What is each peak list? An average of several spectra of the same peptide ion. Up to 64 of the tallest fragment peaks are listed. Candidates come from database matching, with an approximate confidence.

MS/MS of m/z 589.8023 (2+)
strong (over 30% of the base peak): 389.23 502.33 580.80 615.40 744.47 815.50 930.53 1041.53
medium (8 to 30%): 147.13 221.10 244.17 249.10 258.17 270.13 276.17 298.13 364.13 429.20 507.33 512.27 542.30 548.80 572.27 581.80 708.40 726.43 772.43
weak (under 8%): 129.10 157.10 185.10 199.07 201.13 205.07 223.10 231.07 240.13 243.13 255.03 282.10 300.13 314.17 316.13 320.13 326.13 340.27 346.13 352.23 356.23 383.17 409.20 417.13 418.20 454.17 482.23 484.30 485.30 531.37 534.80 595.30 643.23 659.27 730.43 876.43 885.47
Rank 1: M(+15.99)TDAELIIEK [firm, 99%]
PTMs: oxidation on M1
Chemical formula: C50H87N11O19S
Monoisotopic mass: 1177.5900 Da
Matched intensity: 64%
Backbone bonds with an ion: 8 of 9
From protein: 17-beta-hydroxysteroid dehydrogenase type 6 (Hsd17b6, O54753)
Taxon: Rattus norvegicus
Residues the ladder does not order: M1-T2
Labelled peaks: y1-18 (129.10), y1 (147.13), a2 (221.10), b2-18 (231.07), b2 (249.10), y2-18 (258.17), y2 (276.17), b3-18 (346.13), b3 (364.13), y3 (389.23), b4-18 (417.13), y4-18 (484.30), y4-17 (485.30), y4 (502.33), y9-18^2 (507.33), prec-18^2 (580.80), y5 (615.40), b6-18 (659.27), y6-18 (726.43), y6 (744.47), b7-18 (772.43), y7 (815.50), b8-18 (885.47), y8 (930.53)

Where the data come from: organism=Rattus norvegicus. Fragmentation was done with CID. Fragment tolerance: 0.5 m/z.